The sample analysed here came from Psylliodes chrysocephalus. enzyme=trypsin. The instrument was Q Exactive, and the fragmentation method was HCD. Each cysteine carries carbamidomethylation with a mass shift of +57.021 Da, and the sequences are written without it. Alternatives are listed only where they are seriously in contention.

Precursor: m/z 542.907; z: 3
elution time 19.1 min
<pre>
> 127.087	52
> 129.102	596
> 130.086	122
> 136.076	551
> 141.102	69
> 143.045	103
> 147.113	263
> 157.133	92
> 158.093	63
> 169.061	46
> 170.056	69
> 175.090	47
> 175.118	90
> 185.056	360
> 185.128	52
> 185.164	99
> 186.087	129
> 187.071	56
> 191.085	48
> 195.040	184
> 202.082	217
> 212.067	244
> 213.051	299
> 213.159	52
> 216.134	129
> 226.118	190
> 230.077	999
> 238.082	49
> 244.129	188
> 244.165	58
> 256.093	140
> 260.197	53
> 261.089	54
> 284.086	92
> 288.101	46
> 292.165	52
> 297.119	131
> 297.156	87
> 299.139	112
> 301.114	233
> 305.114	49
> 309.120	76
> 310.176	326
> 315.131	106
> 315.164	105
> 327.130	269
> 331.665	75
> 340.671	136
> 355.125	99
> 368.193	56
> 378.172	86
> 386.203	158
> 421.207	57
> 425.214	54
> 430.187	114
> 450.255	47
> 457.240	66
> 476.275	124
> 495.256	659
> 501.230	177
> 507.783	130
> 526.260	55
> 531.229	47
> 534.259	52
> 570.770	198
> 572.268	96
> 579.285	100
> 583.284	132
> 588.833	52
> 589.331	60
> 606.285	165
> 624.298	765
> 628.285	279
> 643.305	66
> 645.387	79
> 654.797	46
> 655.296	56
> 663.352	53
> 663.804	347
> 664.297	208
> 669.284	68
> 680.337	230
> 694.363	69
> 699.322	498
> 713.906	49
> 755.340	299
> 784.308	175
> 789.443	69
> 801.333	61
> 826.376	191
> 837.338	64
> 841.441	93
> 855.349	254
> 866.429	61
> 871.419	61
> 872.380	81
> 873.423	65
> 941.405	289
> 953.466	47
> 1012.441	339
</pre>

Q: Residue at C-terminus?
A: Lysine (K)

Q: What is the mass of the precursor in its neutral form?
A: A neutral mass of 1625.699 Da follows from (m/z − 1.00728) × 3.

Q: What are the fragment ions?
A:
- y1-H2O, 129.102
- y1-NH3, 130.086
- imm(Y), 136.076
- y1, 147.113
- int NA-CO, 158.093
- int NA, 186.087
- int AD, 187.071
- a2, 202.082
- b2-H2O, 212.067
- b2-NH3, 213.051
- int DK-CO, 216.134
- b2, 230.077
- int DK, 244.129
- int ME, 261.089
- b3-NH3, 284.086
- y2-H2O, 292.165
- int EGQ-H2O, 297.119
- b3, 301.114
- y2, 310.176
- int EGQ, 315.131
- int ADK, 315.164
- b4-NH3, 355.125
- y6++, 378.172
- int AADK, 386.203
- y3-NH3, 421.207
- y4, 495.256
- y10++, 570.770
- y5-H2O, 606.285
- y5, 624.298
- y11++, 628.285
- y12-H2O++, 654.797
- y12-NH3++, 655.296
- y12++, 663.804
- b7-NH3, 669.284
- y13++, 699.322
- y6, 755.340
- b8-NH3, 784.308
- b8, 801.333
- y7, 826.376
- b9-NH3, 855.349
- b9, 872.380
- y8, 941.405
- y9, 1012.441

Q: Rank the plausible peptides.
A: DNAADKADAMEGQYK (0.99)

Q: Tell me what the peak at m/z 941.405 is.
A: At m/z 941.405 the ion is y8, which denotes the last 8 residues (DAMEGQYK), charge 1+.

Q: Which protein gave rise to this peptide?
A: Tropomyosin (PSYICH_LOCUS13360, A0A9P0GJV2), residues 16 to 30.